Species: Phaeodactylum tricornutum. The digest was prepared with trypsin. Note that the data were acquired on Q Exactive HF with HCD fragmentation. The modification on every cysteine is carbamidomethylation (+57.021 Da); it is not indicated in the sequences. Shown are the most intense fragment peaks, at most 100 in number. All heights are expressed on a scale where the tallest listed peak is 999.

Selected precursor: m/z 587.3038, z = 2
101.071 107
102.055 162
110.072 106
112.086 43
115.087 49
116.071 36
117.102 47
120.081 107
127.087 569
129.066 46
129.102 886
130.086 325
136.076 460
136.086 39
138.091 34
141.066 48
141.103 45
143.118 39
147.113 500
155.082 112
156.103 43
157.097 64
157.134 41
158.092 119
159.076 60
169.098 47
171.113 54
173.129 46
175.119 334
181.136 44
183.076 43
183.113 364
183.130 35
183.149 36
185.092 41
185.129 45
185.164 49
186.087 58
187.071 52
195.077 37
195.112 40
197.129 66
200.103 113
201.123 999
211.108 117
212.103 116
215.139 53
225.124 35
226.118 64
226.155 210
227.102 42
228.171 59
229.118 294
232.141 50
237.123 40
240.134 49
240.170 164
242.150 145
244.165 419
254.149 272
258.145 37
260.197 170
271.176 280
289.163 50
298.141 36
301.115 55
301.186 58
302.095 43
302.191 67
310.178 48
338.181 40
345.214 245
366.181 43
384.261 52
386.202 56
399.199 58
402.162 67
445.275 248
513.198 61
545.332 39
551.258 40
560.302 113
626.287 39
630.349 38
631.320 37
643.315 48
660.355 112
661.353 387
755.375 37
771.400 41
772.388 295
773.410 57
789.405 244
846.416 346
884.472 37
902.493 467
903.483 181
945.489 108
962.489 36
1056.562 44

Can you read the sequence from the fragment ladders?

With a charge of 2+, the precursor at m/z 587.3038 amounts to 1172.593 Da as a neutral molecule.

y series | from C-terminus | start H2O + H+ (19.018):
y1 147.113: +128.095 = K
y2 244.165: +97.052 = P
y3 345.214: +101.049 = T
y5 545.332: +200.118 = perhaps L/I + S, or T + V (order unknown)
y6 660.355: +115.023 = D
y7 789.405: +129.050 = E
y8 846.416: +57.011 = G
y9 945.489: +99.073 = V
From the end of the y ladder to the whole peptide (MH+): 228.11 = perhaps D + L/I, or E + V, or M + P (order unknown)

Putting the steps together: [228.11 Da]VGED[200.118 Da]TPK. This is not a full sequence.

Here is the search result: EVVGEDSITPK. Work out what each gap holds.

- EV: calculated 228.111, observed 228.11
- SI: calculated 200.116, observed 200.118
Total: 1172.592 Da calculated, 1172.593 Da from the precursor.

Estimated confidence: firm, 99%
Ion assignments: 102.055 a1; 129.102 y1-18; 130.086 y1-17; 147.113 y1; 201.123 a2; 211.108 b2-18; 226.155 y2-18; 229.118 b2; 244.165 y2; 302.095 internal-GED; 310.178 b3-18; 345.214 y3; 386.202 y7-18^2; 545.332 y5; 660.355 y6; 789.405 y7; 846.416 y8; 945.489 y9